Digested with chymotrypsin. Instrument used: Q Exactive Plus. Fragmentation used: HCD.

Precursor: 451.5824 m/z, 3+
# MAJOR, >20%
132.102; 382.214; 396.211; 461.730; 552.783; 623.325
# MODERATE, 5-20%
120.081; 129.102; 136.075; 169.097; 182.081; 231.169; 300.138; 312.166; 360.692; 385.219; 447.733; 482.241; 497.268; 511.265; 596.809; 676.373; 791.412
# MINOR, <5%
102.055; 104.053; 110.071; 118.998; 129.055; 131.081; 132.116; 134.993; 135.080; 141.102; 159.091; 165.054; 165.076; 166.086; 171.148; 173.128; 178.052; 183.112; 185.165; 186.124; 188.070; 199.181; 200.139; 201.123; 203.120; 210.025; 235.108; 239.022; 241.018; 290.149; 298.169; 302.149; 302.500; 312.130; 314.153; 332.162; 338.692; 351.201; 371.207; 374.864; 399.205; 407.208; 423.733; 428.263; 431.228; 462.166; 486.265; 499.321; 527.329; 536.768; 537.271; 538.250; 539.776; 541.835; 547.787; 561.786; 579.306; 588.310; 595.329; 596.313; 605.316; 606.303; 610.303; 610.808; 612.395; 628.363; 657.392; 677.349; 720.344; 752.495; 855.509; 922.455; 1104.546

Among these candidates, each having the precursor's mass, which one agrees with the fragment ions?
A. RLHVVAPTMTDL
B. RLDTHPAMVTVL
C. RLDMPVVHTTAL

B, which is RLDTHPAMVTVL. A count of matched b and y ions gives 1 for A, 13 for B and 2 for C.

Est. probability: 99%
Fragment matches: 104.053 (Imm-M) | 110.071 (Imm-H) | 132.102 (y1) | 141.102 (int. PA-CO) | 169.097 (int. PA) | 173.128 (int. VT-CO) | 183.112 (int. VT-H2O) | 201.123 (int. VT) | 231.169 (y2) | 300.138 (int. PAM) | 312.166 (b5++) | 314.153 (int. MVT-H2O) | 332.162 (int. MVT) | 360.692 (b6++) | 385.219 (b3) | 396.211 (b7++) | 399.205 (int. PAMV) | 431.228 (int. MVTV) | 461.730 (b8++) | 486.265 (b4) | 511.265 (b9++) | 552.783 (b10-H2O++) | 561.786 (b10++) | 595.329 (a5) | 605.316 (b5-H2O) | 606.303 (b5-NH3) | 623.325 (b5) | 791.412 (b7) | 922.455 (b8)